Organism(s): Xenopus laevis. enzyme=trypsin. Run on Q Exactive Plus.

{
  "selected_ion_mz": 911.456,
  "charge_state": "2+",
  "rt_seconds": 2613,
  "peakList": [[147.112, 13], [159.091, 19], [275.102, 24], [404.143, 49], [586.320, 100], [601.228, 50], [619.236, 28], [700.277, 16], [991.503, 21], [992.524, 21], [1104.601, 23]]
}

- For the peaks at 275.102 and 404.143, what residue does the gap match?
  Gap 129.041: glutamate (E), residue mass 129.043.

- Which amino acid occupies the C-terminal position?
  Lysine, symbol K.

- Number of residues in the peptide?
  Length: 15 residues.

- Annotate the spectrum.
  147.11 = y1, 586.32 = y5, 991.50 = y8, 1104.60 = y9, 275.10 = b2, 404.14 = b3, 619.24 = b5, 601.23 = b5-H2O

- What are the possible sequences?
  1) (-17.03)-QYEQSVINYKPNIDK (99%)

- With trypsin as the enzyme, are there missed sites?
  No, none.

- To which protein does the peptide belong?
  Actinin alpha 4 S homeolog isoform X2 (actn4.S, A0A8J1LN98), residues 685 to 699; number of other genes with the same peptide: 1.